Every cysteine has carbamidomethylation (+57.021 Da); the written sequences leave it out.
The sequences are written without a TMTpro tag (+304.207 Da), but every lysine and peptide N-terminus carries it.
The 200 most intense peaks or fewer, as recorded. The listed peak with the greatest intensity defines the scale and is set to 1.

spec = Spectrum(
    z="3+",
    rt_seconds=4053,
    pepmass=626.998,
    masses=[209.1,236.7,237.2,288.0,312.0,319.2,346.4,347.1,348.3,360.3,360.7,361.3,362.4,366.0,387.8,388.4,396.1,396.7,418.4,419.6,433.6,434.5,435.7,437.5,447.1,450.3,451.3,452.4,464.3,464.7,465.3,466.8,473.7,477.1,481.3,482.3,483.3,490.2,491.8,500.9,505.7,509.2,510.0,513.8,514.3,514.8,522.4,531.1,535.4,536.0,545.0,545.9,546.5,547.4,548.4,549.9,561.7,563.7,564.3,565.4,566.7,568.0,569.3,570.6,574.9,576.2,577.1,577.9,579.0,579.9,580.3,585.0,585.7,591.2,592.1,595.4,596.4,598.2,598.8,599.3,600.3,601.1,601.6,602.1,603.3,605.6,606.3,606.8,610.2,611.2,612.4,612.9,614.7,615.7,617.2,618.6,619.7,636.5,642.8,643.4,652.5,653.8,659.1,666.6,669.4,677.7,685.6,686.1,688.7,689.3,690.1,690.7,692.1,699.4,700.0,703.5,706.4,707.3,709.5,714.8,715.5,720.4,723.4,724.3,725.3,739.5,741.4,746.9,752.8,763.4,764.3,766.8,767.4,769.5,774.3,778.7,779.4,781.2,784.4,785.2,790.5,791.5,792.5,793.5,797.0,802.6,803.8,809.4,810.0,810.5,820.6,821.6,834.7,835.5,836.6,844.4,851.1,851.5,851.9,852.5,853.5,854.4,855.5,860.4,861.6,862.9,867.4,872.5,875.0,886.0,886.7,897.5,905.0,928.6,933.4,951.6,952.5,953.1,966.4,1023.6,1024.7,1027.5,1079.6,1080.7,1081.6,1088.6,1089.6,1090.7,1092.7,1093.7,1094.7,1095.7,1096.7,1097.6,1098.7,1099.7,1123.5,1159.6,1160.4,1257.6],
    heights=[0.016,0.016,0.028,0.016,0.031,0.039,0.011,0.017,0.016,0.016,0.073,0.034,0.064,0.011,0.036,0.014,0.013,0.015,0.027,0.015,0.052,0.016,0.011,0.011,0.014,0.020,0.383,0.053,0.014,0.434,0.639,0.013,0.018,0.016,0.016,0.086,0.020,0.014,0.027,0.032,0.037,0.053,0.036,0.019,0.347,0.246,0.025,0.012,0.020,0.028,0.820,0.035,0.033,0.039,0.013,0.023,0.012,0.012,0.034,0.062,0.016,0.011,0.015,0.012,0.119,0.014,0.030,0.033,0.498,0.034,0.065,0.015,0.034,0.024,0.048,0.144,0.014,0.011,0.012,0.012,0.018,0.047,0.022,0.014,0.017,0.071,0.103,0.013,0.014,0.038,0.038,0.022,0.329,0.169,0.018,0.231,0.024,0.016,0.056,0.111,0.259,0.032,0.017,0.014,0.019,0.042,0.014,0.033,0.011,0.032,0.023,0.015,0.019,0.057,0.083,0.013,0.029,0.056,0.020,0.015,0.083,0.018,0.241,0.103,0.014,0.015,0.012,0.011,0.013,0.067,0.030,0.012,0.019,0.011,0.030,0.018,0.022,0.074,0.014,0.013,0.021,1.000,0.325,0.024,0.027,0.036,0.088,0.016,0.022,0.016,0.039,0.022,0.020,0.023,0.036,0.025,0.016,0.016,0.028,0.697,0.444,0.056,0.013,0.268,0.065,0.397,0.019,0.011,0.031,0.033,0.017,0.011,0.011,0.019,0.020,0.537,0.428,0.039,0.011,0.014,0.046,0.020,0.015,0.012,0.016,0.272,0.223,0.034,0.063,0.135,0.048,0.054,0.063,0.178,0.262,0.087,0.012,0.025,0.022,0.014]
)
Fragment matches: 319.2 is y3 +GSR, 482.3 is y4 +Y, 595.4 is y5 +L, 652.5 is y6 +G, 723.4 is y7 +A, 852.5 is y8 +E, 951.6 is y9 +V, 1088.6 is y10 +H, 545.0 is y10++, 1159.6 is y11 +A, 580.3 is y11++, 791.5 is b5, 464.7 is b6++ +H, 514.3 is b7++ +V, 579.0 is b8++ +E, 614.7 is b9++ +A, 483.3 is y4 isotope, 596.4 is y5 isotope, 724.3 is y7 isotope, 792.5 is b5 isotope, 853.5 is y8 isotope, 1089.6 is y10 isotope, 1160.4 is y11 isotope
Top hit: GFNPAHVEAGLYGSR (firm)
Modified residues: only the fixed ones | Chemical formula: C78[13C]7H128N22[15N]2O24 | Calculated mass: 1877.9709 Da | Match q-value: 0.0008 | Measured neutral mass: 1877.972 Da | Termini: one end was not made by the enzyme

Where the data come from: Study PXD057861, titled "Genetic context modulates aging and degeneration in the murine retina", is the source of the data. Species sampled: Mus musculus. The sample: material: retina; mixed conditions: nine mouse strains at 4, 12 and 18 months, both sexes, plus pooled carrier channel. Proteins were subjected to digestion with trypsin. The mass spectrometer used was Orbitrap Eclipse, with CID as the fragmentation method. Expect fragment mass errors of up to 0.5 m/z.